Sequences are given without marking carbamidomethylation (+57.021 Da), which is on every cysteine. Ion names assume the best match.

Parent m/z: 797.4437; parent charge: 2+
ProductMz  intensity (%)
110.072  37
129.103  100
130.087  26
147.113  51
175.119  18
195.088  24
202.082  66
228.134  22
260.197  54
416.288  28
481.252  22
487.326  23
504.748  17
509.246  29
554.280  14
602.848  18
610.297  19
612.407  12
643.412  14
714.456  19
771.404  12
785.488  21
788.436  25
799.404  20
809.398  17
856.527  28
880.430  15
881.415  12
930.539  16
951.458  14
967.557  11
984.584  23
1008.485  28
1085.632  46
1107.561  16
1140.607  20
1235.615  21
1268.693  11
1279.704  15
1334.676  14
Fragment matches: {"y1": 147.113, "y2": 260.197, "y4": 416.288, "y5": 487.326, "y7": 643.412, "y8": 714.456, "y9": 785.488, "y10": 856.527, "y11": 984.584, "y12": 1085.632, "y14": 1279.704, "b2": 202.082, "b5": 509.246, "b6": 610.297, "b8": 809.398, "b9": 880.430, "b10": 951.458, "b11": 1008.485, "b11^2+": 504.748, "b12": 1107.561, "b12^2+": 554.280, "b14": 1235.615, "b15": 1334.676, "y1-H2O": 129.103, "y1-NH3": 130.087, "y11-NH3": 967.557, "y13-H2O^2+": 602.848, "a5": 481.252, "p-H2O^2+": 788.436, "internal GH": 195.088, "internal NI": 228.134, "immonium H": 110.072}
Top hit: SNIGHTQAAAGVAGVIK
Chance of being right: 99%
Calculated monoisotopic mass: 1592.8635 Da
Bond coverage: 14 of 16
Protein match: Polyketide synthase (C4TAQ7)
Protein positions: 301-317
Species: Streptomyces peucetius
Order not fixed by the main ion series: S1-N2, G4-H5

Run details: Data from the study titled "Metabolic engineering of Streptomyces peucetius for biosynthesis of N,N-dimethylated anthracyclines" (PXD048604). Source organism: Streptomyces peucetius subsp. caesius. The protease used was trypsin. Which instrument and fragmentation? Q Exactive HF and HCD.